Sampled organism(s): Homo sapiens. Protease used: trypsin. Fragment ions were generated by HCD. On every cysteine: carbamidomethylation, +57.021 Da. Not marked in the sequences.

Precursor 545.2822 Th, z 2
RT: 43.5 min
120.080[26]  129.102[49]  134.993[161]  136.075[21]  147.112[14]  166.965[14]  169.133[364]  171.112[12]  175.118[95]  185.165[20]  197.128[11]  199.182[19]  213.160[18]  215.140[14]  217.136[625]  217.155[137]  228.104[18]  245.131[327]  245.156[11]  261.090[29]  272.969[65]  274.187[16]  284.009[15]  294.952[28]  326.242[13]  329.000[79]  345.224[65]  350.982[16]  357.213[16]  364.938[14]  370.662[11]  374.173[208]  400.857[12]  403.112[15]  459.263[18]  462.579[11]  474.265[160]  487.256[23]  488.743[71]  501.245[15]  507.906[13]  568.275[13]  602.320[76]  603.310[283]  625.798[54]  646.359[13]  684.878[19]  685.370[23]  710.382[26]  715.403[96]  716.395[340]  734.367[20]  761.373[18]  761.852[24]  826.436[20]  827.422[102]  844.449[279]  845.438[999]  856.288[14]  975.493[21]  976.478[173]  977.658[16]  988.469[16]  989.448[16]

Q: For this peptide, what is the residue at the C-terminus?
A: Arginine, R.

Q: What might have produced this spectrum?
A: LMELQ[Deamidated]EAVR
Match probability: 99%

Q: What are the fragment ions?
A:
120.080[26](none)  129.102[49](none)  134.993[161](none)  136.075[21](none)  147.112[14](none)  166.965[14](none)  169.133[364](none)  171.112[12](int AV)  175.118[95](y(1))  185.165[20](none)  197.128[11](none)  199.182[19](none)  213.160[18](none)  215.140[14](none)  217.136[625](a(2))  217.155[137](none)  228.104[18](none)  245.131[327](b(2))  245.156[11](none)  261.090[29](int ME)  272.969[65](none)  274.187[16](y(2))  284.009[15](none)  294.952[28](none)  326.242[13](none)  329.000[79](none)  345.224[65](y(3))  350.982[16](none)  357.213[16](none)  364.938[14](none)  370.662[11](none)  374.173[208](b(3))  400.857[12](none)  403.112[15](none)  459.263[18](a(4))  462.579[11](none)  474.265[160](y(4))  487.256[23](b(4))  488.743[71](y(8)^2)  501.245[15](none)  507.906[13](none)  568.275[13](none)  602.320[76](none)  603.310[283](y(5))  625.798[54](none)  646.359[13](none)  684.878[19](none)  685.370[23](none)  710.382[26](none)  715.403[96](none)  716.395[340](y(6))  734.367[20](none)  761.373[18](none)  761.852[24](none)  826.436[20](none)  827.422[102](y(7)-H2O)  844.449[279](none)  845.438[999](y(7))  856.288[14](none)  975.493[21](none)  976.478[173](y(8))  977.658[16](none)  988.469[16](none)  989.448[16](none)

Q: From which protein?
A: C-Jun-amino-terminal kinase-interacting protein 3 (MAPK8IP3, Q9UPT6), residues 542 to 550 (not unique: other genes encoding it, 1).